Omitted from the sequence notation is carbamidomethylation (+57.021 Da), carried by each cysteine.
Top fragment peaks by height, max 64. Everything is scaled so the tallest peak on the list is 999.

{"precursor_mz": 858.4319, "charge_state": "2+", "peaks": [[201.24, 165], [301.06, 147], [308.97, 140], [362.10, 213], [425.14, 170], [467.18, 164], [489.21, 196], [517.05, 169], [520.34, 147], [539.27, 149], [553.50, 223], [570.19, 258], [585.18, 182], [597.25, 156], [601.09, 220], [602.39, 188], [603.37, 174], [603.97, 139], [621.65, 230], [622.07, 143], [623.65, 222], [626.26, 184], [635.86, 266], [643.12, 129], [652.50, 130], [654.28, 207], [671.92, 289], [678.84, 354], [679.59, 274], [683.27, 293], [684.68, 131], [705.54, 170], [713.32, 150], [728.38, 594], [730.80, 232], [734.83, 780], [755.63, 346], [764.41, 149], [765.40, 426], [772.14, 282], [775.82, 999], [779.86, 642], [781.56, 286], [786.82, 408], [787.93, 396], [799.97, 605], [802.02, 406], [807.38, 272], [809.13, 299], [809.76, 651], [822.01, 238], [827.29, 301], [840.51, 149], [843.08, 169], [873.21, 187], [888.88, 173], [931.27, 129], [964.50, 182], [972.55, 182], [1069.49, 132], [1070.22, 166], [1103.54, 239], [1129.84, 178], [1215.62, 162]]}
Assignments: 201.24 -> b2; 489.21 -> y4; 597.25 -> b7-H2O; 602.39 -> y5; 972.55 -> y9; 1215.62 -> y12
Peptide: AETQAGGEGSIIINNNK
ID confidence: 0.90
Alternatives: -
PTMs: none; Precursor error: +0.4 ppm; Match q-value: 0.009; Organism: Trichodesmium erythraeum; Precursor neutral mass: 1714.849 Da

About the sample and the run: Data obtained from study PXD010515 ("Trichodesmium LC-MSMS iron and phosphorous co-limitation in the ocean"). organism=Trichodesmium erythraeum IMS101. Sample conditions: strain: IMS101. Proteins were digested with trypsin. Source instrument: Orbitrap Fusion. MS2 resolution: low (0.5 m/z tolerance).